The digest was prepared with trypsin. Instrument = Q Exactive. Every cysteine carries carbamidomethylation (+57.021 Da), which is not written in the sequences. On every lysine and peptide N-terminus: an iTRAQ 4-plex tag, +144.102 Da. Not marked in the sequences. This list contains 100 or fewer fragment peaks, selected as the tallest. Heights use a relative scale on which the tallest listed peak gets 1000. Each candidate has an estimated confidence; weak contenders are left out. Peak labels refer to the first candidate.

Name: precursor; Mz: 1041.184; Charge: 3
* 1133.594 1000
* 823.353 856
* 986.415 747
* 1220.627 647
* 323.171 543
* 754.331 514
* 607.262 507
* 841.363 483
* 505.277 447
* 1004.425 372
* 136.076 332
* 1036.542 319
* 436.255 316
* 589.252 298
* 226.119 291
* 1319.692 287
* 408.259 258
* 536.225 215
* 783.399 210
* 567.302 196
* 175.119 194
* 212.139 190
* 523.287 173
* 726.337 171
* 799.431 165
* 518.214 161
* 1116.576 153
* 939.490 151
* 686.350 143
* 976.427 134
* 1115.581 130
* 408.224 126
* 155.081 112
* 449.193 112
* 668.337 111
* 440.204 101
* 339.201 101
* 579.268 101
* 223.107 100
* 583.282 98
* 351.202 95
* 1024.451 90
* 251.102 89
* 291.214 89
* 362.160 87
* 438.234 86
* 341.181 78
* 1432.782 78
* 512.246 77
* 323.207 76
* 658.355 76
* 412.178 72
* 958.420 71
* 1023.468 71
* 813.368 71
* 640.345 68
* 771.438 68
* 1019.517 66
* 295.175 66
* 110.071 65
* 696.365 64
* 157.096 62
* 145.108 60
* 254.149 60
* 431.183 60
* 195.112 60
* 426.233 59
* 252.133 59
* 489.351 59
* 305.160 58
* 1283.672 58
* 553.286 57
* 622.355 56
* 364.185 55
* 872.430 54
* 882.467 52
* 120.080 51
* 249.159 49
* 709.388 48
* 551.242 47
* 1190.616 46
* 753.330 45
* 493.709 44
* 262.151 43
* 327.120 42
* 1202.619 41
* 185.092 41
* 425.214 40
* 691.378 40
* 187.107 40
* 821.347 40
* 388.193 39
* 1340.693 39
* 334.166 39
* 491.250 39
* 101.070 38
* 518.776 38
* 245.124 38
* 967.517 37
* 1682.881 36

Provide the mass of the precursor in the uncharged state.
From (m/z − 1.00728) × 3 we get 3120.530 Da.

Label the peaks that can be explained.
y1 = 175.119, y2 = 262.151, y3 = 425.214, y4 = 512.246, y5 = 583.282, y6 = 696.365, y7 = 783.399, y8 = 882.467, y9 = 939.490, y10 = 1036.542, y10++ = 518.776, y11 = 1133.594, y11++ = 567.302, y12 = 1220.627, y13 = 1319.692, y14 = 1432.782, y16 = 1682.881, b2 = 362.160, b3 = 449.193, b4 = 536.225, b5 = 607.262, b6 = 754.331, b7 = 841.363, b8 = 1004.425, y2-NH3 = 245.124, y10-NH3 = 1019.517, y11-H2O = 1115.581, y11-NH3 = 1116.576, y12-H2O = 1202.619, b3-H2O = 431.183, b4-H2O = 518.214, b5-H2O = 589.252, b7-H2O = 823.353, b8-H2O = 986.415, a2 = 334.166, a5 = 579.268, a6 = 726.337, a7 = 813.368, a8 = 976.427, int(PG) = 155.081, int(GV) = 157.096, int(SP) = 185.092, int(VS) = 187.107, int(PP) = 195.112, int(SY-CO) = 223.107, int(PQ) = 226.119, int(SY) = 251.102, int(PPG) = 252.133, int(PGV) = 254.149, int(PPQ) = 323.171, int(PQI) = 339.201, int(PGVS) = 341.181, int(PPGV) = 351.202, int(ISY) = 364.185, int(PQIS) = 426.233, int(PPQI) = 436.255, int(PPGVS) = 438.234, int(PPQIS) = 523.287, int(PPQISY) = 686.350, Imm-Q = 101.070, Imm-F = 120.080, Imm-Y = 136.076, intact tag = 145.108

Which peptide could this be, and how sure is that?
GCSSAFSYPPQISYLVSPPGVSIASYSR - 0.99